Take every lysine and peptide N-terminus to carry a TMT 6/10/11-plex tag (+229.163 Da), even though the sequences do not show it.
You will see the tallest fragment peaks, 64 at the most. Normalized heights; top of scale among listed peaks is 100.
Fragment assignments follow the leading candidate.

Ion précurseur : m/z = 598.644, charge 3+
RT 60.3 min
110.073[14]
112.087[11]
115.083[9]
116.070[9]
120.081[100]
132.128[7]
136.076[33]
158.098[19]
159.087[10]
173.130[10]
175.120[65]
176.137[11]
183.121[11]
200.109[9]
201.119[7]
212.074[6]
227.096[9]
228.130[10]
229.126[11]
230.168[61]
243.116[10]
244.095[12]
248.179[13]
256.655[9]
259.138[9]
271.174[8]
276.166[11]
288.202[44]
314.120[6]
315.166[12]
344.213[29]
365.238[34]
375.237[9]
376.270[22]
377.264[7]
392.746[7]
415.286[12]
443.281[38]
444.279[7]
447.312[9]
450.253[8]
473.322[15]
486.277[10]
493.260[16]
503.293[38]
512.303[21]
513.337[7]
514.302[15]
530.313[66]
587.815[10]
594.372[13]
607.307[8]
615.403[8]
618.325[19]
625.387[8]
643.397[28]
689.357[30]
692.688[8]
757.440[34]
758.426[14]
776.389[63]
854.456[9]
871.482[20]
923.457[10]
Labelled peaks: 112.087 -> imm. R-NH3, 120.081 -> imm. F, 175.120 -> y1, 230.168 -> intact tag, 259.138 -> y2-NH3, 276.166 -> y2, 315.166 -> int(SLN), 344.213 -> b1, 375.237 -> y3, 415.286 -> a2, 443.281 -> b2, 503.293 -> y4, 512.303 -> b3-H2O, 530.313 -> b3, 615.403 -> a4, 618.325 -> y5, 625.387 -> b4-H2O, 643.397 -> b4, 689.357 -> y6, 757.440 -> b5, 776.389 -> y7, 854.456 -> b6-NH3, 871.482 -> b6, 923.457 -> y8
Candidates:
  NVSLNNFSADQVTR - 0.99
Monoisotopic mass: 1792.9271 Da | Cleavages seen: 13 of 13 | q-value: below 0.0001 | Residues whose order the peaks leave open: none

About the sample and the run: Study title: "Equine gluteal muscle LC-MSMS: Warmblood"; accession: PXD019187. Species of origin: Equus caballus. Experimental condition: strain: Warmblood; material: gluteus medius muscle; mixed groups: myofibrillar myopathy and control horses in one TMT10 set; extract: RIPA buffer protein extract, tryptic peptides. Protein cleavage by trypsin. Source instrument: Q Exactive HF.